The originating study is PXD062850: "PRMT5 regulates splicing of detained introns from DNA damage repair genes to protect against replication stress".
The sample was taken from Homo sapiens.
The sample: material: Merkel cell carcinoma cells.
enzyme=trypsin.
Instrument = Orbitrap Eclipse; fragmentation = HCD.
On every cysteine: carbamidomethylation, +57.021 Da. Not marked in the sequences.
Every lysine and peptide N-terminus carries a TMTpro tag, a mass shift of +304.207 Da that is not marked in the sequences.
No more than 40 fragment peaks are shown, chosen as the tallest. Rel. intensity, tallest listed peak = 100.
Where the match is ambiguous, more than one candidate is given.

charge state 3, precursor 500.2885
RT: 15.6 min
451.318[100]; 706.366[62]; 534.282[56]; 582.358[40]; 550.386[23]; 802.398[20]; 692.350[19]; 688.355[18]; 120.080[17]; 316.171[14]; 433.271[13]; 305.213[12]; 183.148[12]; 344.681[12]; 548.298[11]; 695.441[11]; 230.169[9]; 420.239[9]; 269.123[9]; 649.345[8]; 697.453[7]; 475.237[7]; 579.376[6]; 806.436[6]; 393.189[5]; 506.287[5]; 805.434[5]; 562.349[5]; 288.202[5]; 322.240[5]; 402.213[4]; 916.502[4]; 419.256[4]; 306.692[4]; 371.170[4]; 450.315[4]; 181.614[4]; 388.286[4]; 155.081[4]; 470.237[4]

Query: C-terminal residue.
K, lysine.

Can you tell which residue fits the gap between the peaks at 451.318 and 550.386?
The observed gap, 99.068, agrees with the residue mass of valine (V), 99.068.

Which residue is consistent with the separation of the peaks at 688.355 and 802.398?
It works out to 114.043, which fits asparagine (N) (residue mass 114.043).

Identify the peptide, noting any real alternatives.
DNPGNFVK, 0.99

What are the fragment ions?
ion	m/z
imm. F	120.080
int(PG)	155.081
int(NPG)	269.123
whole tag	305.213
b1	420.239
y1	451.318
a2	506.287
b2	534.282
y2	550.386
b4	688.355
y3	697.453
b5	802.398

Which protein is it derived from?
TRAF family member-associated NF-kappa-B activator (TANK, Q92844), residues 275 to 282.

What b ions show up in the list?
b1, b2, b4 and b5.

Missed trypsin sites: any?
No.

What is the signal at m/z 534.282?
m/z 534.282, ion b2, the first 2 residues (DN), charge 1+.